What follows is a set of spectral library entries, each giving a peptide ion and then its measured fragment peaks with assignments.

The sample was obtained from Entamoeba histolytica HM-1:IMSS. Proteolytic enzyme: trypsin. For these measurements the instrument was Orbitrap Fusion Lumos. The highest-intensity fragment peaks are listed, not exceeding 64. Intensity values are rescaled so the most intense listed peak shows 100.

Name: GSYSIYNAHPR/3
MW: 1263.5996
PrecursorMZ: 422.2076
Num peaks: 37
136.0756 36 Imm-Y
145.0608 3 b2
147.1127 2
173.1283 11
175.1189 7 y1
199.1806 39
200.1391 1
201.1234 3
221.1445 1
223.1077 6
227.1756 7
244.2132 4
249.1600 1
251.1026 2
272.1716 7 y2
278.1136 1
288.2026 1
300.2027 2
331.1247 2
372.6498 2
379.1907 5 y6++
385.2195 2
402.2464 4
409.2314 4 y3
479.2483 2 y8++
480.2690 4 y4
531.2878 3
577.2859 1 y5-NH3
594.3106 7 y5
600.3055 1
601.2931 2
614.2924 1
618.3201 100
713.3927 2
731.4037 22
757.3733 15 y6
870.4560 1 y7
Match confidence: firm, 99%

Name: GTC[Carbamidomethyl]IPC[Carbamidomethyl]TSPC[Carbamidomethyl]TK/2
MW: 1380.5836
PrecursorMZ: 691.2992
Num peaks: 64
147.1128 3 y1
155.1180 2
158.0921 5
159.0763 3 b2
175.1191 1
210.0873 20
228.0976 4
230.0957 3 int PC[Carbamidomethyl]-CO
244.2132 2
246.1270 12 int C[Carbamidomethyl]I-CO
248.1613 2 y2
258.0907 7 int PC[Carbamidomethyl]
262.0858 2 int TC[Carbamidomethyl]
268.1294 1
273.1019 4
274.1214 2 int C[Carbamidomethyl]I
275.0814 1
276.1550 1
291.1129 1 a3
295.1765 2
296.1607 2
301.0964 48 b3-H2O
303.0923 2
313.1868 6
317.1319 1
319.1070 33 b3
323.1714 2
341.1276 1 int PC[Carbamidomethyl]T-H2O
341.1816 9
359.1388 3 int PC[Carbamidomethyl]T
375.2245 2
386.1856 2
404.1971 4 a4
408.1917 2 y3
414.1808 2 b4-H2O
428.1567 2
432.1919 2 b4
446.1709 4 int PC[Carbamidomethyl]TS
475.7074 16 y8++
487.2328 2 y4-H2O
505.2439 33 y4
587.6859 2
592.2752 8 y5
597.7079 1
605.7207 3
606.2205 3
619.3160 3
627.2944 3
629.2105 1
637.7200 4
638.2172 5
659.2468 1
673.3397 1
693.3235 9 y6
732.4014 2
786.2936 1
804.3018 2
822.3124 1
841.3865 2
853.3538 8 y7
859.3997 2
932.3951 3 y8-H2O
950.4054 100 y8
1063.4897 5 y9
Match confidence: firm, 99%

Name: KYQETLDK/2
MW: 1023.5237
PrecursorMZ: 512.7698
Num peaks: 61
110.0711 37
120.0809 5
129.0656 6
129.1021 100 y1-H2O
130.0861 29 y1-NH3
131.1290 8
136.0618 5
136.0755 21 Imm-Y
140.3154 4
147.1128 47 y1
155.1183 6
166.0861 72
175.1191 10
181.0971 7
195.1135 6
212.1386 5
213.0863 4
230.0847 6
239.1139 5
240.0991 4
244.2135 13
244.8634 5
245.0951 10
247.1112 7
247.1440 6
258.0903 9
258.1081 4
262.1393 31 y2
267.1090 5
267.2013 4
292.1291 9
292.1651 6 b2
300.2025 12
342.1282 6
359.1572 7 int QET
375.2253 6 y3
376.9012 6
420.2243 5 b3
476.2728 13 y4
495.2941 6
504.2572 14 p-NH3++
524.2415 7
527.2628 8
529.2251 4
536.2720 6
549.2645 7 b4
567.2584 18
587.2689 6
605.3110 9 y5
631.1931 5
632.3029 5 b5-H2O
643.3395 29
715.3632 6 y6-H2O
716.3491 16 y6-NH3
733.3727 23 y6
763.4029 6 b6
782.3461 10
878.4252 15 b7
887.4091 9
896.4342 55 y7
1047.4729 8
Match confidence: firm, 99%

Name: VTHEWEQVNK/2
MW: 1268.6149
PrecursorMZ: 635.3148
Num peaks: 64
136.0756 23
147.1128 80 y1
159.0921 18 Imm-W
173.1283 29 a2
175.1190 20
183.1127 26 b2-H2O
185.1649 100
186.1238 28 int VN-CO
200.1399 15 int QV-CO
201.1234 32 b2
209.0922 15
213.1601 41
214.1183 19 int VN
219.1126 18
226.1187 36
228.1349 28 int QV
239.1140 34 int TH
244.0931 24
244.1292 34 y2-NH3
244.2128 34
248.1604 18
261.1559 74 y2
267.1088 32 int HE
276.1328 65
298.1189 16
320.1745 26 b3-H2O
327.2027 42
338.1831 30 b3
345.2133 43
348.1729 14
359.1199 44
360.2244 16 y3
465.2184 15
467.2255 25 b4
492.2477 17
499.2236 15
507.1930 15
528.7732 38
535.2559 99 y8++
543.2579 14 int WEQV
585.3147 28
585.7770 54 y9++
602.8502 19
617.3230 32 y5
625.3013 22
653.3005 20 b5
678.3736 13
710.2869 28
777.4486 13
779.4261 19
782.3477 30 b6
803.3973 51 y6
809.3516 21
811.3417 15
842.4167 23
843.4216 44
910.4033 53 b7
924.4843 20
932.4480 68 y7
942.4803 19
991.5283 13
992.5331 60
1056.5305 43
1069.5045 31 y8
Match confidence: firm, 99%